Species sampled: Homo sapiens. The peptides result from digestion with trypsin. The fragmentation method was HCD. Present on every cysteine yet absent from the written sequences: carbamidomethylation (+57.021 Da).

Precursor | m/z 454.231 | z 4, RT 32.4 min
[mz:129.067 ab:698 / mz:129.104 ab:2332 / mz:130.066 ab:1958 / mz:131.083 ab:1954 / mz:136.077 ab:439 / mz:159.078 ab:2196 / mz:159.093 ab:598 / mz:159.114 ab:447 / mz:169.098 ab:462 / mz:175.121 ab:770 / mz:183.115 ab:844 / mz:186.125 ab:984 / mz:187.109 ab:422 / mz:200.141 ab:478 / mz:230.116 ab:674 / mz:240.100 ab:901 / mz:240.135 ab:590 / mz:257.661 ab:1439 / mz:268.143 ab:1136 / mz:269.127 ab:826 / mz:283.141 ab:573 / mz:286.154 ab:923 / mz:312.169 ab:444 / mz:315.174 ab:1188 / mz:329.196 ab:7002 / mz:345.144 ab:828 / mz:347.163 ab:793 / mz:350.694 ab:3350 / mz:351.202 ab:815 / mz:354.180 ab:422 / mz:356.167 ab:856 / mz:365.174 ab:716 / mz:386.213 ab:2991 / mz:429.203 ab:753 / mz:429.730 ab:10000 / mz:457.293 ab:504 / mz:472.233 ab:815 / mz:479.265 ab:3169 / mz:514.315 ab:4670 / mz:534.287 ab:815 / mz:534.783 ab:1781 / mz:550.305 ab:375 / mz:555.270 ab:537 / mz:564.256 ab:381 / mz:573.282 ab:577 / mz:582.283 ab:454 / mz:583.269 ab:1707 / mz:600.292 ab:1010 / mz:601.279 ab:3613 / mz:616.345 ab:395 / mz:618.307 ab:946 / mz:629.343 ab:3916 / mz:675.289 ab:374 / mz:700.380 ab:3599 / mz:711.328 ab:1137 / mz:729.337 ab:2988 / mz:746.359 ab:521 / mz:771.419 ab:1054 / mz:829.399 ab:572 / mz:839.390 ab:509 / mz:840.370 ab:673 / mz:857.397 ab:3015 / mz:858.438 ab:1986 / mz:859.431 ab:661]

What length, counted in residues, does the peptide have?
16 residues in total.

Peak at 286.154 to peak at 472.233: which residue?
Between the peaks lies a gap of 186.079, matching tryptophan (W), for which the residue mass is 186.079.

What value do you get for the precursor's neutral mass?
The m/z less the proton mass (1.00728), all multiplied by 4, is 1812.895 Da.

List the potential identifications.
ERWEQQVSAADGKPGR
Reliability: confident

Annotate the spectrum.
131.083: int(SA-CO); 159.078: int(SA); 159.093: W immonium; 159.114: int(VS-CO); 169.098: int(VS-H2O); 175.121: y1+; 186.125: int(GK); 187.109: int(VS); 230.116: int(SAA); 257.661: y5++; 268.143: b2-H2O+; 269.127: b2-NH3+; 286.154: b2+; 312.169: y3-NH3+; 315.174: y6++; 329.196: y3+; 345.144: int(SAAD); 350.694: y7++; 356.167: b5-H2O++; 365.174: b5++; 386.213: y8++; 429.203: b6++; 429.730: y9++; 457.293: y4+; 472.233: b3+; 479.265: y10++; 514.315: y5+; 534.287: y11-H2O++; 534.783: y11-NH3++; 573.282: a4+; 583.269: b4-H2O+; 600.292: int(RWEQ); 601.279: b4+; 629.343: y6+; 700.380: y7+; 711.328: b5-H2O+; 729.337: b5+; 771.419: y8+; 829.399: a6+; 839.390: b6-H2O+; 840.370: b6-NH3+; 857.397: b6+

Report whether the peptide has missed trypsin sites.
1, after R2.

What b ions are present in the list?
b2, b3, b4, b5 and b6.

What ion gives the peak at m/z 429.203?
m/z 429.203 is b6++: the first 6 residues (ERWEQQ), charge 2+.